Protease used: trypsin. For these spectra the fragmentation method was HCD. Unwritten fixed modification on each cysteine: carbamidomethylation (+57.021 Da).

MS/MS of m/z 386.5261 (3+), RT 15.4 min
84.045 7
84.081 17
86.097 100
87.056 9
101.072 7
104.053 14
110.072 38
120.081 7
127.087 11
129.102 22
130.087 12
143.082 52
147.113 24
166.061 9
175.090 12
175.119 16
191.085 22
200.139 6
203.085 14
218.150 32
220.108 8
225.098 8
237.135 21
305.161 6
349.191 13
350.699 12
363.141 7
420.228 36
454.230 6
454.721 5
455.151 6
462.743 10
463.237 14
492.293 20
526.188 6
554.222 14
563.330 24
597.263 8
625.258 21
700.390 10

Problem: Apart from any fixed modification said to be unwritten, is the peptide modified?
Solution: Modifications to report: none.

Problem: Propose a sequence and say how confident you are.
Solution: VHSDDAIAMAK
Estimated probability: 99%
Competing matches: none

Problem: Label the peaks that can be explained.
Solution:
- 84.08: K-NH3 immonium
- 86.10: L/I immonium
- 104.05: M immonium
- 110.07: H immonium
- 129.10: y1-H2O
- 130.09: y1-NH3
- 147.11: y1
- 175.09: internal AM-CO
- 200.14: y2-H2O
- 203.09: internal AM
- 218.15: y2
- 225.10: internal HS
- 237.14: b2
- 349.19: y3
- 420.23: y4
- 455.15: internal HSDD
- 554.22: b5
- 597.26: a6
- 625.26: b6

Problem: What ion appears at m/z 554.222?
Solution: You are looking at b5 at m/z 554.222, which corresponds to the first 5 residues (VHSDD), charge 1+.

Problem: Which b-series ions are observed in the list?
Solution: b2, b5 and b6.

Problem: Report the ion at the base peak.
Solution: For m/z 86.097, the assignment is L/I immonium: the immonium ion of leucine or isoleucine.

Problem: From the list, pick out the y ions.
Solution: y1, y2, y3 and y4.